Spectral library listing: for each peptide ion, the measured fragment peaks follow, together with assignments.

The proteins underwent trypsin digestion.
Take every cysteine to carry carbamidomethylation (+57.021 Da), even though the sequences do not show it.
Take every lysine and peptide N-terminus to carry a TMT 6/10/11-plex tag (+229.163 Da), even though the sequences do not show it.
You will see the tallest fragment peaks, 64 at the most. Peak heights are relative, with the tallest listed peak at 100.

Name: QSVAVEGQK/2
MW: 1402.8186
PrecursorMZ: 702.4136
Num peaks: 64
98.098 4
101.073 4
110.070 6
139.123 4
157.059 6
157.133 4
159.110 10
173.148 22
175.118 5
175.156 25
186.153 7
188.160 28
229.168 5
230.169 100 tag ion
270.123 4
277.184 4
330.233 10 a1
358.228 30 b1
376.275 11 y1
386.138 4
441.241 4
445.257 23 b2
516.335 16 a3
526.314 7 b3-H2O
527.294 4
544.326 24 b3
561.354 42 y3
562.350 10
563.363 5
576.255 4
588.373 4
598.341 5 b4-NH3
615.364 38 b4
646.853 4
656.857 4
670.368 6
670.402 8
671.914 4
681.896 4
685.379 4
686.443 4
690.396 45 y4
693.412 18 precursor-H2O²⁺
693.904 19 precursor-NH3²⁺
694.401 30 precursor-NH3²⁺ isotope
704.810 6
705.059 5
714.434 43 b5
716.431 5
754.438 4
789.462 28 y5
815.484 5 a6
843.476 29 b6
860.500 38 y6
888.459 5
900.503 5 b7
959.574 18 y7
1028.556 10 b8
1046.555 7
1046.602 39 y8
1174.666 10
1232.687 4
1246.702 27
1249.705 34
Posterior probability: 99%

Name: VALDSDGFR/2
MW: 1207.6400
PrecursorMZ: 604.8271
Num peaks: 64
112.087 4 immonium R-NH3
115.085 4
116.069 8
120.080 49 immonium F
121.081 8
136.074 6
143.118 3
157.108 4 y1-H2O
157.131 12 AL-CO internal
158.092 35 y1-NH3
159.134 5
171.113 3
175.071 3 DS-CO internal
175.118 100 y1
176.158 10
177.101 35 GF-CO internal
185.056 4 DS-H2O internal
185.129 6 AL internal
186.152 3
188.158 30
190.097 10
199.107 4
200.106 4
203.065 5 DS internal
205.095 8 GF internal
229.168 5
230.170 85 tag ion
301.244 11 a1
305.159 6 y2-NH3
316.261 3
329.237 12 b1
344.256 7
376.275 5
379.208 42 y3
400.273 10 b2
477.206 5 y4-NH3
513.361 12 b3
537.337 4
571.372 23
572.376 35
581.266 36 y5
583.822 4
589.824 5
595.820 8 precursor-H2O²⁺
596.835 3
628.386 29 b4
668.416 5
696.290 8 y6
715.420 6 b5
757.461 3
799.495 11
809.380 6 y7
830.442 42 b6
865.488 7
880.415 22 y8
887.468 16 b7
979.483 6
985.620 4
986.623 4
1034.519 12 b8
1035.540 8
1050.518 16
1051.522 32
1052.524 34
Posterior probability: 99%

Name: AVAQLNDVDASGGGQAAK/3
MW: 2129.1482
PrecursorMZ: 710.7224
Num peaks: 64
100.097 13
115.049 19 GG internal
140.108 20
145.059 19 SG internal
159.131 11
167.046 11
169.064 12
184.068 11
185.058 22
186.087 17 GQ internal
187.105 18
188.074 14
197.127 23
214.155 14
215.109 12
230.168 19 tag ion
259.198 11
283.106 15
300.185 14
313.168 12
343.159 12 LND internal
376.277 37 y1
388.252 11
400.274 22 b2
414.747 16
443.318 13 a3
444.740 13
447.309 69 y2
463.749 12
471.310 49 b3
471.767 25
518.348 78 y3
520.794 12
521.298 12
571.377 15 a4
599.368 85 b4
613.820 14
629.374 27 y4-NH3
646.401 32 y4
679.381 55
680.397 15
686.412 12 y5-NH3
687.400 17
688.345 12
695.425 14 b5-NH3
701.390 12
701.905 31
703.433 23 y5
705.046 13 precursor-NH3³⁺
712.400 17
712.456 61 b5
743.391 11
760.442 27 y6
817.474 100 y7
826.491 46 b6
904.495 39 y8
904.527 17
941.525 76 b7
943.516 20
943.543 13
975.544 13 y9
1040.588 11 b8
1155.602 13 b9
1226.649 13 b10
Posterior probability: 99%

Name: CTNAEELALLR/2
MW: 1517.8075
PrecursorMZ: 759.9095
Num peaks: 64
112.091 18
115.085 14
116.072 53
156.110 28
158.092 14 y1-NH3
158.142 19
173.148 11
175.046 17
175.118 100 y1
176.160 22
185.124 16
188.160 33
200.181 10
229.168 17
230.167 16 tag ion
243.130 11
271.176 12 y2-NH3
362.203 9 a1
384.262 15 y3-NH3
384.271 13
390.197 23 b1
455.295 10 y4-NH3
468.207 22
472.315 20
472.326 31 y4
491.244 35 b2
518.205 9
524.751 20
557.313 10
585.411 23 y5
605.286 9 b3
605.298 9
606.301 23
607.812 20
625.862 13
676.324 22 b4
694.730 13
707.411 14
729.329 9
737.898 46
748.359 11
750.397 19
750.896 42 precursor-H2O²⁺
751.884 20
800.366 9
805.373 29 b5
807.366 18
915.518 13
934.392 13
934.407 25 b6
935.411 44
935.434 15
952.426 9
1011.528 14
1011.548 14 y9-NH3
1021.512 16
1031.600 15
1073.489 11
1131.622 10
1232.634 13
1289.667 9
1361.693 12
1363.667 19
1363.698 24
Posterior probability: 99%

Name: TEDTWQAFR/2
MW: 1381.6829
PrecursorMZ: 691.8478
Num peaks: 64
100.100 6
116.016 9
116.070 17
120.080 45 immonium F
121.080 18
132.082 8
133.041 10
133.061 8
136.073 26
157.094 7
158.091 17 y1-NH3
158.130 15
159.090 79 immonium W
171.056 6
171.109 6
173.090 14
174.152 7
175.117 100 y1
175.154 18
188.092 7
188.158 7
191.114 6
198.085 13
217.080 6 DT internal
230.170 27 tag ion
303.224 9 a1
376.196 9 y3-NH3
393.222 7 y3
442.226 6
478.265 8
494.298 6
495.735 12
515.197 6
538.276 6
542.313 6
574.279 10
575.287 32 b3
596.277 6
616.355 7
624.812 8
639.794 6
650.839 6
651.356 7
655.389 8
660.854 6
669.832 30
671.338 7
676.330 26 b4
682.312 6
682.341 15
684.361 6
731.356 13
808.405 36 y6
834.416 8 a5
862.410 16 b5
912.976 6
923.427 11 y7
990.466 9 b6
1052.472 6 y8
1052.495 6
1062.509 14
1224.567 9
1225.561 31
1228.580 17
Posterior probability: 99%

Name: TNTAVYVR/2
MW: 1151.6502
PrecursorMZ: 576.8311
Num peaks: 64
116.069 8
118.098 5
136.075 100 immonium Y
138.057 5
139.121 4
140.081 6
141.113 5
142.096 19
156.097 4
157.067 5
158.091 34 y1-NH3
171.077 6
172.071 6
173.090 18 TA internal
173.149 14
175.118 84 y1
175.154 9
176.118 9
188.160 13
198.082 5
214.104 5
216.098 7 NT internal
229.161 5
230.168 14 tag ion
235.143 6
251.160 5
257.161 13 y2-NH3
264.646 4
270.146 5
332.218 4
412.178 4
421.220 4
437.247 4 y3
445.261 6 b2
494.297 5
536.317 5 y4
546.305 20 b3
554.813 17
567.823 4 precursor-H2O²⁺
568.315 16 precursor-NH3²⁺
568.327 8
589.352 6
599.336 4 b4-H2O
607.351 10 y5
617.344 46 b4
688.418 6 a5
708.397 5 y6
716.411 51 b5
717.383 5
822.442 15 y7
838.473 7
879.469 20 b6
887.469 4
923.488 12
924.492 13
950.495 5
950.526 5
954.528 4
979.514 4
980.534 8
994.524 16
995.529 61
998.560 6
999.524 5
Posterior probability: 99%